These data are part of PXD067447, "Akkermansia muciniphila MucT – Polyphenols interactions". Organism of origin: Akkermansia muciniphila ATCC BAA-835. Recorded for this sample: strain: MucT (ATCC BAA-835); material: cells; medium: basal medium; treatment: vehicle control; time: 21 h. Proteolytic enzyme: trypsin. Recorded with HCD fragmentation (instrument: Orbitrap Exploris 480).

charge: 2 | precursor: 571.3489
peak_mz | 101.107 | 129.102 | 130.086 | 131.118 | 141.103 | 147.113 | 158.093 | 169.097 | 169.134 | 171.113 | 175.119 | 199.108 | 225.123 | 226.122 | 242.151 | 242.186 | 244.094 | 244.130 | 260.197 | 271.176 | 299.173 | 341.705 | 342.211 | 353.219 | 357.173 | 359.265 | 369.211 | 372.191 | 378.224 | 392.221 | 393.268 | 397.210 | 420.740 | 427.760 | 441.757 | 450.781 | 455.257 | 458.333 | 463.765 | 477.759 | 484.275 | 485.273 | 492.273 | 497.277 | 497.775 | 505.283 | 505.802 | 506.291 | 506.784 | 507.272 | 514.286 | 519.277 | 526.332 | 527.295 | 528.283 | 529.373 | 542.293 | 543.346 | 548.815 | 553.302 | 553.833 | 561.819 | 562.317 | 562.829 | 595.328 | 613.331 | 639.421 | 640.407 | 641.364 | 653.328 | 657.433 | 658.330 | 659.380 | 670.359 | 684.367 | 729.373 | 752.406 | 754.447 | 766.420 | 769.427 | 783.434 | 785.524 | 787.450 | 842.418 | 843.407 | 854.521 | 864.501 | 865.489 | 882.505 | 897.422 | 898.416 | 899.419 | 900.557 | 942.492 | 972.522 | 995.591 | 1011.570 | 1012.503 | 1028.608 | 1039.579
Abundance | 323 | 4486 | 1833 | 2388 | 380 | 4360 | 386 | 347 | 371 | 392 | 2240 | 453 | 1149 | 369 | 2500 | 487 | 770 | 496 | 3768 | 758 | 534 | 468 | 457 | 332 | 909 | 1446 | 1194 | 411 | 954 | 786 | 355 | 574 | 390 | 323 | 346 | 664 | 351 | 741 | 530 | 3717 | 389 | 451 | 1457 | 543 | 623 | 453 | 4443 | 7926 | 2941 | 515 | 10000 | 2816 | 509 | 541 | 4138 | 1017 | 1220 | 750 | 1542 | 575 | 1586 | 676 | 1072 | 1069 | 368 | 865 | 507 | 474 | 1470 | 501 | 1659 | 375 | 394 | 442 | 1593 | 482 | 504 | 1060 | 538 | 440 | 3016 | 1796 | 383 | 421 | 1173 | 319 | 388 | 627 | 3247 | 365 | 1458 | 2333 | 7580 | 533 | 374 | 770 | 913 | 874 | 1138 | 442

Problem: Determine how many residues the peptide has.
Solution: It has 10 residues.

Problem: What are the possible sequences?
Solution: IQDKQAVVLK [99%]

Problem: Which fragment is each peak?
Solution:
101.107,immonium K
129.102,y1-H2O
130.086,y1-NH3
147.113,y1
171.113,internal AV
225.123,b2-NH3
242.151,b2
242.186,y2-H2O
244.094,internal QD
244.130,internal DK
260.197,y2
299.173,internal QAV
357.173,b3
359.265,y3
372.191,internal QDK
392.221,b7++
393.268,y7++
441.757,b8++
450.781,y8++
458.333,y4
485.273,b4
505.802,y9-H2O++
506.291,y9-NH3++
529.373,y5
562.829,precursor-NH3++
595.328,b5-H2O
613.331,b5
640.407,y6-NH3
657.433,y6
684.367,b6
766.420,b7-NH3
783.434,b7
785.524,y7
864.501,b8-H2O
865.489,b8-NH3
882.505,b8
900.557,y8
995.591,b9
1011.570,y9-NH3
1028.608,y9

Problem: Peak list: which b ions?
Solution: b2, b3, b4, b5, b6, b7, b8 and b9.

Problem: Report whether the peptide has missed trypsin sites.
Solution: Number missed: 1, directly after K4.